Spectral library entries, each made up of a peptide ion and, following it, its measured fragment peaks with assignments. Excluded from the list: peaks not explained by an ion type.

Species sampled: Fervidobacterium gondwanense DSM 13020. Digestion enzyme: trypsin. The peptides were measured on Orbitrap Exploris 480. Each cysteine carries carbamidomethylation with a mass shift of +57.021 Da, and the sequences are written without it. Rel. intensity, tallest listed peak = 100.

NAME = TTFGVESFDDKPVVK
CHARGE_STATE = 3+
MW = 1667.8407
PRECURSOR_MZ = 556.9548
| ProductMz | Relative intensity | Ion |
| ----- | ----- | ----- |
| 120.0808 | 100 | immonium F |
| 129.1023 | 61 | y1-H2O+ |
| 130.0865 | 83 | y1-NH3+ |
| 147.1126 | 21 | y1+ |
| 157.0966 | 48 | int(GV) |
| 175.1069 | 76 | a2+ |
| 185.0913 | 26 | b2-H2O+ |
| 203.1029 | 49 | b2+ |
| 205.0973 | 23 | int(FG) |
| 442.3016 | 40 | y4+ |
| 573.2980 | 24 | y10-H2O++ |
| 582.3005 | 18 | y10++ |
| 660.3372 | 32 | y12++ |
| 800.4522 | 23 | y7+ |
| 947.5060 | 14 | y8+ |
| 1034.5535 | 20 | y9+ |
| 1163.5804 | 45 | y10+ |
$$$$
Match probability: 0.99

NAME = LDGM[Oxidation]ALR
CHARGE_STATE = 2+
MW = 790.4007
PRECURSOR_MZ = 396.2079
| ProductMz | Relative intensity | Ion |
| ----- | ----- | ----- |
| 175.1182 | 17 | y1+ |
| 201.1232 | 30 | a2+ |
| 229.1186 | 22 | b2+ |
| 359.2387 | 19 | y3+ |
| 499.2995 | 70 | y5-CH4SO+ |
| 563.2953 | 48 | y5+ |
| 614.3244 | 100 | y6-CH4SO+ |
| 678.3158 | 68 | y6+ |
$$$$
Match probability: 0.99

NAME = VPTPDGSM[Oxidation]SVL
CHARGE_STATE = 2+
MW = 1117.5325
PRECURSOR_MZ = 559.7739
| ProductMz | Relative intensity | Ion |
| ----- | ----- | ----- |
| 132.1016 | 54 | y1+ |
| 169.1349 | 12 | a2+ |
| 197.1290 | 20 | b2+ |
| 199.1074 | 10 | int(PT) |
| 231.1729 | 10 | y2+ |
| 298.1765 | 11 | b3+ |
| 411.1908 | 12 | int(PTPD) |
| 636.2996 | 44 | b7-H2O+ |
| 654.3146 | 24 | b7+ |
| 801.3430 | 29 | b8+ |
| 870.3655 | 100 | b9-H2O+ |
| 888.3812 | 41 | b9+ |
$$$$
Match probability: 0.98